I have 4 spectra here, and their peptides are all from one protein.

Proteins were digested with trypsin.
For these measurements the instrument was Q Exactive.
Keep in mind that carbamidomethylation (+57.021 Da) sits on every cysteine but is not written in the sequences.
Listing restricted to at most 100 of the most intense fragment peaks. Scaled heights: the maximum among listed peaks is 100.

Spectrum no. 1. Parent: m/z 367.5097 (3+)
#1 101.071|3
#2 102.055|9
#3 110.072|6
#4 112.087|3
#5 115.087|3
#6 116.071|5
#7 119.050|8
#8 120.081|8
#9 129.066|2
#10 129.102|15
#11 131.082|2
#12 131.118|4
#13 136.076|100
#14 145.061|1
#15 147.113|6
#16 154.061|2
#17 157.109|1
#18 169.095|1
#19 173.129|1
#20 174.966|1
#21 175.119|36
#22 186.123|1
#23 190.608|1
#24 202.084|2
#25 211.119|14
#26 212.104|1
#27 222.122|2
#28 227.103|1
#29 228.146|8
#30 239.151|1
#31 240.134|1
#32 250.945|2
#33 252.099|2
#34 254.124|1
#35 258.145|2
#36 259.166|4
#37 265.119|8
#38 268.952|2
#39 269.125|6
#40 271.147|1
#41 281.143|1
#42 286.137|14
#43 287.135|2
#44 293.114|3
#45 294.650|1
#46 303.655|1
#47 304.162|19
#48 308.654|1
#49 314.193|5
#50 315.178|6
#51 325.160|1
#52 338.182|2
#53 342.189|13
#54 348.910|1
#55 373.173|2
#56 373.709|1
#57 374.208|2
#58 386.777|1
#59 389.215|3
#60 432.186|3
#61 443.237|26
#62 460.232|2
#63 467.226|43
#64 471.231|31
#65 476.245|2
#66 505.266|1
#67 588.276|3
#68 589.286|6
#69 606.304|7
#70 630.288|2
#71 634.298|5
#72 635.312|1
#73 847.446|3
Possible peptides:
#1 ARNEYYER (near certain)
Fragment ions: 136.076 -> imm(Y); 467.226 -> y(3); 175.119 -> y(1); 471.231 -> b(4); 443.237 -> a(4); 304.162 -> y(2); 211.119 -> b(2)-17; 342.189 -> b(3); 102.055 -> imm(E); 228.146 -> b(2); 265.119 -> EY-28 internal; 606.304 -> a(5); 634.298 -> b(5); 314.193 -> a(3); 293.114 -> EY internal; 112.087 -> imm(R-17); 630.288 -> y(4); 287.135 -> y(2)-17; 325.160 -> b(3)-17; 157.109 -> y(1)-18

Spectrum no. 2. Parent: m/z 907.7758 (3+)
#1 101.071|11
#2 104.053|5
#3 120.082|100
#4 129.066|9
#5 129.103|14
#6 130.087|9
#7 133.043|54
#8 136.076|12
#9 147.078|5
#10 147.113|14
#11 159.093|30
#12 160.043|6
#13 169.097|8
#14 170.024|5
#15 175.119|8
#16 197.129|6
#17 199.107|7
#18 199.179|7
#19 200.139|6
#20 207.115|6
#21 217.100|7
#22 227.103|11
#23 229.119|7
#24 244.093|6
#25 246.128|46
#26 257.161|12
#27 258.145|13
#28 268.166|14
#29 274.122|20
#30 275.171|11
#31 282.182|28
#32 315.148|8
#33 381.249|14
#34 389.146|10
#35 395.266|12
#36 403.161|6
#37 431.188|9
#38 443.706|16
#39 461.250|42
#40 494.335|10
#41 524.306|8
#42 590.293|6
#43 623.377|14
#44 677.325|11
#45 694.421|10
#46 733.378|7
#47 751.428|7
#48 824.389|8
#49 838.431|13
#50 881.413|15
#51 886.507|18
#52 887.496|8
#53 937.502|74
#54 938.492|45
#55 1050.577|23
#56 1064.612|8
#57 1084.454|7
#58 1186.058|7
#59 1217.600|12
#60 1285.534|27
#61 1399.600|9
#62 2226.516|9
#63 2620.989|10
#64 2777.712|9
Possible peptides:
#1 VPALIEAGADILCIDSSDGFSEWQK (near certain)
Fragment ions: 120.082 -> imm(F); 937.502 -> b(10); 133.043 -> imm(C(cam)); 246.128 -> LC-28 internal; 461.250 -> y(3); 159.093 -> imm(W); 282.182 -> PAL internal; 1285.534 -> y(11); 1050.577 -> b(11); 274.122 -> LC internal; 881.413 -> y(7); 268.166 -> b(3); 381.249 -> b(4); 129.103 -> y(1)-18; 147.113 -> y(1); 623.377 -> b(6); 258.145 -> y(2)-17; 257.161 -> y(2)-18; 395.266 -> PALI internal; 677.325 -> y(5); 275.171 -> y(2); 101.071 -> imm(Q); 494.335 -> b(5); 389.146 -> CID internal; 129.066 -> AG internal; 130.087 -> y(1)-17; 315.148 -> WQ internal; 169.097 -> PA internal; 524.306 -> PALIE internal; 824.389 -> y(6); 229.119 -> DI internal; 751.428 -> b(8); 403.161 -> SEW internal; 197.129 -> b(2); 244.093 -> GAD internal; 590.293 -> y(4)

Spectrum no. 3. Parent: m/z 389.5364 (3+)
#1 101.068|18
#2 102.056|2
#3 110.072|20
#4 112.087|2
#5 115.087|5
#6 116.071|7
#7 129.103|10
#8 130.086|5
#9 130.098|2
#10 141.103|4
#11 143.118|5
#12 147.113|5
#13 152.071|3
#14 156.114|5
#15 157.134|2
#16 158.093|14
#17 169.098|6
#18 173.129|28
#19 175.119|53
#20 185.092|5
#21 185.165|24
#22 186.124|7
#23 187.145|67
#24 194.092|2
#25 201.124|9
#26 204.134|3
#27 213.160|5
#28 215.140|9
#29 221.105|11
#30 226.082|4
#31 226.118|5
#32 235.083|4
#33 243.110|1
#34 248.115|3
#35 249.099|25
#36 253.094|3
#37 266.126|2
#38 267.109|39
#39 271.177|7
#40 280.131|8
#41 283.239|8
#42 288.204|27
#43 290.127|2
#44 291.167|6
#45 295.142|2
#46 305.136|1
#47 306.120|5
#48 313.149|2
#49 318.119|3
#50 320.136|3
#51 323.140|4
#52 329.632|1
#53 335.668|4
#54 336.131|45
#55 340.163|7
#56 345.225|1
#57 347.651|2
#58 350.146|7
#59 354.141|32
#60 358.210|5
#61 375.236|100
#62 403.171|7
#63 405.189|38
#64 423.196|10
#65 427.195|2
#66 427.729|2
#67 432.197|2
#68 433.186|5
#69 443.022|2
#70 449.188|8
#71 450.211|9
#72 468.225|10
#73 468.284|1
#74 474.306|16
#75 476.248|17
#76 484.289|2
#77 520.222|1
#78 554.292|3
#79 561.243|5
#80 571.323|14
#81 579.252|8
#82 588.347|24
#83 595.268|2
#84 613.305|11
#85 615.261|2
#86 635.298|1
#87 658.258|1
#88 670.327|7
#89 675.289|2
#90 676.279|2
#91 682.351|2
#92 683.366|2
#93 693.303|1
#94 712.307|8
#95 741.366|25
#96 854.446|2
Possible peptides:
#1 EHSPQNVSLR (near certain)
Fragment ions: 375.236 -> y(3); 175.119 -> y(1); 336.131 -> b(3)-18; 267.109 -> b(2); 354.141 -> b(3); 173.129 -> SL-28 internal; 288.204 -> y(2); 249.099 -> b(2)-18; 588.347 -> y(5); 110.072 -> imm(H); 474.306 -> y(4); 571.323 -> y(5)-17; 158.093 -> y(1)-17; 201.124 -> SL internal; 450.211 -> HSPQ internal; 579.252 -> b(5); 340.163 -> PQN internal; 271.177 -> y(2)-17; 561.243 -> b(5)-18; 226.118 -> PQ internal; 433.186 -> b(4)-18; 358.210 -> y(3)-17; 185.092 -> SP internal; 290.127 -> b(5)^2; 675.289 -> b(6)-18; 295.142 -> SPQ-18 internal; 427.195 -> SPQN internal; 112.087 -> imm(R-17); 102.056 -> a(1); 313.149 -> SPQ internal; 693.303 -> b(6); 243.110 -> QN internal
Probable co-eluting peptide: TIVIAGHGQSGK (3+, m/z 389.89): 147.113 -> y(1); 204.134 -> y(2); 215.140 -> b(2); 291.167 -> y(3); 476.248 -> y(5); 613.305 -> y(6); 670.327 -> y(7); 741.366 -> y(8); 854.446 -> y(9)

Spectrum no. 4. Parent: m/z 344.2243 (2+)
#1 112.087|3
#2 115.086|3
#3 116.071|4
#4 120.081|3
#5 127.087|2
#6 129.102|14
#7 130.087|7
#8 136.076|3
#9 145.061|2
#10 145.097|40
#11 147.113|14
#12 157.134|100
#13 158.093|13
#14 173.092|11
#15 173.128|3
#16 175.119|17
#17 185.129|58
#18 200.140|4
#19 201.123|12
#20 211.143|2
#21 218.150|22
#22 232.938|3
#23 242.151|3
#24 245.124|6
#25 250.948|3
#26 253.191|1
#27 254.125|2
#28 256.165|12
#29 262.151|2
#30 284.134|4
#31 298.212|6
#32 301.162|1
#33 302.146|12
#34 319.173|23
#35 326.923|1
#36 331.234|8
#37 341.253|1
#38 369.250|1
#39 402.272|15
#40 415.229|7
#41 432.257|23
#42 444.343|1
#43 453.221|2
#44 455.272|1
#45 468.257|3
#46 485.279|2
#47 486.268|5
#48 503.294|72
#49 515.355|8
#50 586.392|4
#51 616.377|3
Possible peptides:
#1 TAIALAK (near certain)
Fragment ions: 145.097 -> a(2); 218.150 -> y(2); 402.272 -> y(4); 147.113 -> y(1); 129.102 -> y(1)-18; 256.165 -> AIA internal; 201.123 -> y(2)-17; 173.092 -> b(2); 331.234 -> y(3); 515.355 -> y(5); 130.087 -> y(1)-17; 298.212 -> IAL internal; 586.392 -> y(6); 200.140 -> y(2)-18; 369.250 -> AIAL internal

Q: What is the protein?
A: IMP dehydrogenase (FUT82_03890, A0A0B7H1R5, Treponema phagedenis).

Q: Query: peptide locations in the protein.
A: EHSPQNVSLR (25-34), TAIALAK (67-73), VPALIEAGADILCIDSSDGFSEWQK (247-271), ARNEYYER (341-348).

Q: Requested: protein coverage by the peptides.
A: 50/501 residues (10%).